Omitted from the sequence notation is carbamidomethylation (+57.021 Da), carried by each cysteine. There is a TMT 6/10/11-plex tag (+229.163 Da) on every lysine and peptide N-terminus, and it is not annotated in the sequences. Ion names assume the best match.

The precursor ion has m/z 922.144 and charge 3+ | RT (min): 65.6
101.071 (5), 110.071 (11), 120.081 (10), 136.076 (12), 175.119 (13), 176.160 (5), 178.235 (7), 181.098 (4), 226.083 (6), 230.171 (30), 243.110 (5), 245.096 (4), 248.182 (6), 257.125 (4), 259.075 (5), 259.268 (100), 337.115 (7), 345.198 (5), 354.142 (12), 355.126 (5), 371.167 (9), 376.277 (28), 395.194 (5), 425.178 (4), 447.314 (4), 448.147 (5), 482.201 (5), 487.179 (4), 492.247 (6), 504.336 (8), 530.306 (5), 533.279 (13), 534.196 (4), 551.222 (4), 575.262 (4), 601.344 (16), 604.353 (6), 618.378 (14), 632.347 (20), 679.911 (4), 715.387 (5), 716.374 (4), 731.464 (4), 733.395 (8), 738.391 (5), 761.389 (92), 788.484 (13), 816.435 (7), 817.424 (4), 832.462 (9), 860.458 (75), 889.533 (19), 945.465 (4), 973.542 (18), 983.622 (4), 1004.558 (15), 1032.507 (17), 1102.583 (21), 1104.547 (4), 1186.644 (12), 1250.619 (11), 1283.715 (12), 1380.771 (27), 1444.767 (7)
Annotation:
y1 +K	376.277
y2 +Q	504.336
y3 +N	618.378
y4 +L	731.464
y5 +G	788.484
y6 +T	889.533
y7 +D	1004.558
y11	1444.767
b1 +D	345.198
b3 +TS	533.279
b4 +V	632.347
b5 +E	761.389
b6 +V	860.458
b7 +I	973.542
b8 +E	1102.583
y10-CH4SO	1283.715
y11-CH4SO	1380.771
a4	604.353
a5	733.395
a6	832.462
NQ internal	243.110
PM[Oxidation] internal	245.096
imm. Q	101.071
intact tag	230.171
First choice: DTSVEVIEM[Oxidation]APPM[Oxidation]VDTGLNQK (confident)
Molecular formula: C112[13C]8H200N26[15N]2O41S2 | Calculated monoisotopic mass: 2763.4076 Da | Matched intensity: 56% | Cleavages seen: 15 of 20 | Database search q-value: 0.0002 | Source protein: Uncharacterized oxidoreductase DltE (dltE, P39577) | Position in protein: 172-192 | Species: Bacillus subtilis | Residues the ladder does not order: T2-S3, M9-A10, P11-V14

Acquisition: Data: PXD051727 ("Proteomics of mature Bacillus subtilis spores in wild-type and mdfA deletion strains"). The biological source of the sample is Bacillus subtilis PY79. Spores lysed in 8 M urea, reduced with TCEP, alkylated with chloroacetamide, digested with LysC and trypsin, C18 desalted, TMT10plex labelled, high-pH reversed-phase fractionated into 8 fractions; nano-UPLC C18 with Orbitrap Fusion Lumos HCD data-dependent acquisition. Sample conditions: strain: PY79; material: mature spores; extract: high pH reversed-phase peptide fraction; fraction: 1. Proteins were digested with trypsin.